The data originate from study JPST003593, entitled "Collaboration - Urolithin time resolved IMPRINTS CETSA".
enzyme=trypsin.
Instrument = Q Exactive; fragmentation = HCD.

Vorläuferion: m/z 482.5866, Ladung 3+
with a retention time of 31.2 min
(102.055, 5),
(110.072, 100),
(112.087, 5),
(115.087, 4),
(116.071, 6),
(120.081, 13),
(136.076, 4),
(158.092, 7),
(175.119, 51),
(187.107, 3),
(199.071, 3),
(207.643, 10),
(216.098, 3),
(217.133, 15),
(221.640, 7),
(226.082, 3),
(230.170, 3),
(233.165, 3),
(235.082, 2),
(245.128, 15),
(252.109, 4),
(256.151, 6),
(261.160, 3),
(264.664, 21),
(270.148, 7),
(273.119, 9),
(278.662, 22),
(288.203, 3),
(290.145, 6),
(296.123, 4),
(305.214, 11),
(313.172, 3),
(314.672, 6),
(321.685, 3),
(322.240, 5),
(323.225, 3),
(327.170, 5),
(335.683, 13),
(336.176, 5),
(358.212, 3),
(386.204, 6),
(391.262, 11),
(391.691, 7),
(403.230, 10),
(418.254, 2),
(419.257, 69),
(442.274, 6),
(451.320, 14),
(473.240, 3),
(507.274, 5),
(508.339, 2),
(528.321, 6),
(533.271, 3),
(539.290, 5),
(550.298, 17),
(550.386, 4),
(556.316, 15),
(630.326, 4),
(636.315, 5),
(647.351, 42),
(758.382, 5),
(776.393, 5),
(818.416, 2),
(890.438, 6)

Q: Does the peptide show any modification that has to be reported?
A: Yes. To report: a TMTpro tag on the N-terminus.

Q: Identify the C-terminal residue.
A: Residue: arginine (R).

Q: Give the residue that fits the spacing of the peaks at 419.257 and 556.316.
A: With a residue mass of 137.059, histidine (H) matches the gap of 137.059.

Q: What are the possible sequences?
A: [+304.2071]-NHNEPFLDR (99%)

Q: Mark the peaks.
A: 175.119 [y1 +R]; 290.145 [y2 +D]; 403.230 [y3 +L]; 550.298 [y4 +F]; 647.351 [y5 +P]; 776.393 [y6 +E]; 890.438 [y7 +N]; 419.257 [b1 +[+304.2071]-N]; 556.316 [b2 +H]; 278.662 [b2^2]; 335.683 [b3^2 +N]; 636.315 [b8^2]; 158.092 [y1-17]; 273.119 [y2-17]; 386.204 [y3-17]; 533.271 [y4-17]; 630.326 [y5-17]; 758.382 [y6-18]; 539.290 [b2-17]; 270.148 [b2-17^2]; 327.170 [b3-17^2]; 391.691 [b4-17^2]; 391.262 [a1]; 528.321 [a2]; 217.133 [int(PF-28)]; 233.165 [int(FL-28)]; 245.128 [int(PF)]; 252.109 [int(HN)]; 261.160 [int(FL)]; 358.212 [int(PFL)]; 473.240 [int(PFLD)]; 102.055 [imm(E)]; 110.072 [imm(H)]; 112.087 [imm(R-17)]; 120.081 [imm(F)]; 305.214 [cleaved tag]

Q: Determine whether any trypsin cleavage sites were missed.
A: Zero missed sites.